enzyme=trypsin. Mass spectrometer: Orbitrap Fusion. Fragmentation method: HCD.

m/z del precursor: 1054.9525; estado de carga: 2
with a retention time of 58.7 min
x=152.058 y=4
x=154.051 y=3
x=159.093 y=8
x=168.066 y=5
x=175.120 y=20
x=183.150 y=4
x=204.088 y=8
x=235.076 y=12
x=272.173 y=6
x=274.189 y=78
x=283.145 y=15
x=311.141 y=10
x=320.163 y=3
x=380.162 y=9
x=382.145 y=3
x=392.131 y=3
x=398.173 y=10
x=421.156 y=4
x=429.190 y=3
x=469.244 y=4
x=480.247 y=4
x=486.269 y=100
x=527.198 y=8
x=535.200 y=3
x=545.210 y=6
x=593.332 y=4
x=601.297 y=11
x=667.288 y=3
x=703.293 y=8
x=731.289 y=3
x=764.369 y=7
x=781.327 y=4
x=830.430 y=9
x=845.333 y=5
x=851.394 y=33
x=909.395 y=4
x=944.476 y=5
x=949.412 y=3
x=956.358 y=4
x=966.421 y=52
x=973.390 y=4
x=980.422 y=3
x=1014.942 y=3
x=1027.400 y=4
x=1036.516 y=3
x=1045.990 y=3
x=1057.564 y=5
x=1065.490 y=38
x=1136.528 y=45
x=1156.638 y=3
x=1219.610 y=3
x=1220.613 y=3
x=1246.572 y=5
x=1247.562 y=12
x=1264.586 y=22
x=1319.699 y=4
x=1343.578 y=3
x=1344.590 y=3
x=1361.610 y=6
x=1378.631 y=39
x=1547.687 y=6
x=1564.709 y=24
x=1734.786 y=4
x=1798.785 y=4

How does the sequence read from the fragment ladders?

The precursor at m/z 1054.9525, charge 2+, has a neutral mass of 2107.890 Da.

y series from the C-terminal end, starting value H2O + H+ (19.018):
y1 175.120: +156.102 = R
y2 274.189: +99.069 = V
y4 486.269: +212.080 = maybe D + P; order not shown
y5 601.297: +115.028 = D
y7 851.394: +250.097 = maybe C + F, or S + Y; order not shown
y8 966.421: +115.027 = D
y9 1065.490: +99.069 = V
y10 1136.528: +71.038 = A
y11 1264.586: +128.058 = Q
y12 1378.631: +114.045 = N
y13 1564.709: +186.078 = W
y15 1798.785: +234.076 = maybe M(+15.99) + S; order not shown
The gap from the last y ion to the whole peptide (MH+) is 310.11, which corresponds to maybe F + Y, or M(+15.99) + Y; order not shown

b ions read from the N-terminal end; the starting point is a proton (1.007):
b2 311.141: +310.134 = maybe F + Y; order not shown
b3 398.173: +87.032 = S
b4 545.210: +147.037 = M(+15.99)
b5 731.289: +186.079 = W
b6 845.333: +114.044 = N
b7 973.390: +128.057 = Q

Putting the steps together: (310.134 Da)SM(+15.99)WNQAVD(250.097 Da)D(212.080 Da)VR. This is not a full sequence.

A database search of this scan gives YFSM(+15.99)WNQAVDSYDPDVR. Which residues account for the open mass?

YF weighs 310.132, for the gap of 310.134.
SY weighs 250.095, for the gap of 250.097.
PD weighs 212.080, for the gap of 212.080.
The peptide's calculated mass is 2107.895 Da.

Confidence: confident
Ion assignments: 175.120 = y_1; 274.189 = y_2; 486.269 = y_4; 601.297 = y_5; 851.394 = y_7; 966.421 = y_8; 1065.490 = y_9; 1136.528 = y_10; 1264.586 = y_11; 1378.631 = y_12; 1564.709 = y_13; 1798.785 = y_15; 311.141 = b_2; 398.173 = b_3; 545.210 = b_4; 731.289 = b_5; 845.333 = b_6; 973.390 = b_7; 469.244 = y_4-NH3; 1246.572 = y_11-H2O; 1247.562 = y_11-NH3; 1361.610 = y_12-NH3; 1547.687 = y_13-NH3; 1734.786 = y_15-CH4SO; 380.162 = b_3-H2O; 527.198 = b_4-H2O; 667.288 = b_5-CH4SO; 909.395 = b_7-CH4SO; 956.358 = b_7-NH3; 1027.400 = b_8-NH3; 283.145 = a_2; 703.293 = a_5; 235.076 = int SM(+15.99); 382.145 = int FSM(+15.99); 421.156 = int SM(+15.99)W; 429.190 = int WNQ; 535.200 = int SM(+15.99)WN; 159.093 = Imm-W